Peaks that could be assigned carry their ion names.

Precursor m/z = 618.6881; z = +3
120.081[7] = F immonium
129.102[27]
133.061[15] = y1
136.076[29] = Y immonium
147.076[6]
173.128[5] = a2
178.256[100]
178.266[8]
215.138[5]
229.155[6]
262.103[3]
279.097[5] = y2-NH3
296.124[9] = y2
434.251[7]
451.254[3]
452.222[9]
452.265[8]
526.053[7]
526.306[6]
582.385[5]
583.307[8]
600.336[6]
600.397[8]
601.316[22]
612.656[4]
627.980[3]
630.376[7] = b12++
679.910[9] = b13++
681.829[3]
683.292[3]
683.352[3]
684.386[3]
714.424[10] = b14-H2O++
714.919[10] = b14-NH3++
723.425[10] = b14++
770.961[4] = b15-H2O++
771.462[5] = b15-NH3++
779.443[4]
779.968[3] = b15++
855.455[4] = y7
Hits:
- TVKAKKGSQAFLVSIYN, probability 90%
Chemical formula: C85H140N22O24
Mass error: +0.7 ppm
Cleavages seen: 6 of 16
Source protein: Collagen alpha-1(V) chain (COL5A1, P20908)
Residues: 105-121
Order taken from the database: T1-A10, F11-L12

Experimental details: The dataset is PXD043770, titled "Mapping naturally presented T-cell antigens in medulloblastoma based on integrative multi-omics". Species: Homo sapiens. Immunopeptidomics atlas of medulloblastoma: HLA class I and class II peptides were immunoprecipitated from tumors of patients and sequenced by LC-MS/MS to find tumor-associated antigens, compared against a benign immunopeptidome database and integrated with transcriptomic and epigenetic data. Each tumor gives HLA class I and, for some, class II eluates, often with repeated injections. Enzyme: none (no digestion step). The measurements used Orbitrap Fusion Lumos as the mass spectrometer and HCD for fragmentation.